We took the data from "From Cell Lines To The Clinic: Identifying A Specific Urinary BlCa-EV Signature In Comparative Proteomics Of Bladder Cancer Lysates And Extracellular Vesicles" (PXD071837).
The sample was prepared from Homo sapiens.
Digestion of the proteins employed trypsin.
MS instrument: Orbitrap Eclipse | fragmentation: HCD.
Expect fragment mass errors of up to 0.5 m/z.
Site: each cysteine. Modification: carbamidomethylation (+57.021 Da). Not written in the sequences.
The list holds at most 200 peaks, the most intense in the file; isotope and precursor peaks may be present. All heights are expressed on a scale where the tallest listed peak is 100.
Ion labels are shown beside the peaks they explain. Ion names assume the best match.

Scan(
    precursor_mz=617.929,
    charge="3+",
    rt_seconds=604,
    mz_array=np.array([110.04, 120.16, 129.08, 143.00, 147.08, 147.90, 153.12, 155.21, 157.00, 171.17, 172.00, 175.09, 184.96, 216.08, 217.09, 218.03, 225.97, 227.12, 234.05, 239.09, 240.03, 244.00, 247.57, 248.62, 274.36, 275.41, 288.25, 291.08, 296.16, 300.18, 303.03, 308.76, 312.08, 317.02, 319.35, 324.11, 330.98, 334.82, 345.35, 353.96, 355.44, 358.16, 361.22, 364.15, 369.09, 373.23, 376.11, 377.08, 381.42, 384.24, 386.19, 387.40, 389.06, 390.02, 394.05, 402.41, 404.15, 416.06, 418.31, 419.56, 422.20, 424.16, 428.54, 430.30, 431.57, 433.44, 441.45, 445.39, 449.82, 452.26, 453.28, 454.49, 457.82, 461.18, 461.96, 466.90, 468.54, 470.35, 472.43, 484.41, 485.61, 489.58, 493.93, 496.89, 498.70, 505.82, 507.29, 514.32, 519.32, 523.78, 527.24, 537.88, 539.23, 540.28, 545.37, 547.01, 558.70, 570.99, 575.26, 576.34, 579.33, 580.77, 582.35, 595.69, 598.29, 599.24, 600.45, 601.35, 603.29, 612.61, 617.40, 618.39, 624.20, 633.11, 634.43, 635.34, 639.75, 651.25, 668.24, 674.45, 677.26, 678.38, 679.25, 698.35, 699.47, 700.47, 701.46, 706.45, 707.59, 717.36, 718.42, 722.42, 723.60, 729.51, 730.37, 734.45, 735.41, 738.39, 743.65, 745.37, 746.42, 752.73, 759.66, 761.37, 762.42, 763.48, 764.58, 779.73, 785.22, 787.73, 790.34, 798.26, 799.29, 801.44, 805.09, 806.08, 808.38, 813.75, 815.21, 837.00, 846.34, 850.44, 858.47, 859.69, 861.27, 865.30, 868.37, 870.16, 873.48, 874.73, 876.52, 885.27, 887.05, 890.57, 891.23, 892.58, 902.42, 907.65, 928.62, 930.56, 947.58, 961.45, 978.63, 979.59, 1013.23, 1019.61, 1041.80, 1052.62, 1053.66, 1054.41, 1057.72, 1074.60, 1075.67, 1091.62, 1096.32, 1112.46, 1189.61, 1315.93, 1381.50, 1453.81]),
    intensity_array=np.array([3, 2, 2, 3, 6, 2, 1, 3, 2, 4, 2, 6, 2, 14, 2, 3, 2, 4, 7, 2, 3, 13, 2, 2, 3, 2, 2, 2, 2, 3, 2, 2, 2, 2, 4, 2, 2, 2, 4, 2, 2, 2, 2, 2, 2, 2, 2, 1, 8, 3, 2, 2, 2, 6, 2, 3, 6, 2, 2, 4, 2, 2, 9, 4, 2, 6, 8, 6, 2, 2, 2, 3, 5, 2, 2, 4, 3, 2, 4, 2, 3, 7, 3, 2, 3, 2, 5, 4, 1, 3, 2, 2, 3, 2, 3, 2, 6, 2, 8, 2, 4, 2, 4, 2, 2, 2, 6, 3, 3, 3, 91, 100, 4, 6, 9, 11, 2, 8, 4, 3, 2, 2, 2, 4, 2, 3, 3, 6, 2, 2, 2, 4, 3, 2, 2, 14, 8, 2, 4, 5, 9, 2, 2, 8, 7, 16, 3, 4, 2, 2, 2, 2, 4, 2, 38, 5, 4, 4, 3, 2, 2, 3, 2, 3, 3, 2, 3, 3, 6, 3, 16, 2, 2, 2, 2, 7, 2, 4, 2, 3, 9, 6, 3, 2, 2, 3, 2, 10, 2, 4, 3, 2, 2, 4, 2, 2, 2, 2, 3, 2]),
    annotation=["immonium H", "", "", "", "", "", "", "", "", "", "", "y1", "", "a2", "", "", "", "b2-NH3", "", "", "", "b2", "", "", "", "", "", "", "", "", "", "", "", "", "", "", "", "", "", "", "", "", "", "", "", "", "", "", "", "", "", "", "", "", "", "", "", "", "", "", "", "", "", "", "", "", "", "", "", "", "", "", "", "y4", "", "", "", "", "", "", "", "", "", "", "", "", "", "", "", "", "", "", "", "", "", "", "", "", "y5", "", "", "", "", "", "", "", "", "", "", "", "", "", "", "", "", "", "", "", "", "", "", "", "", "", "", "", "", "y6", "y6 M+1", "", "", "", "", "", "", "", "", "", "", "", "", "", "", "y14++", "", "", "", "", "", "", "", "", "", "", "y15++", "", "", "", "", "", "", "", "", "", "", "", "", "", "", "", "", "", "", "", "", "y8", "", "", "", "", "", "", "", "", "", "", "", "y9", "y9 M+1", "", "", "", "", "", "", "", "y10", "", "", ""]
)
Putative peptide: NESSSASHCSVMNTGQR
Confidence in the match: very high
Mods: only the fixed ones
Theoretical neutral mass: 1850.7636 Da
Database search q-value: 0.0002
Protein: BRCA1-associated RING domain protein 1 (BARD1, Q99728)
Location: 549-565
Order not fixed by the main ion series: N1-E2, S4-S7, S10-V11, T14-Q16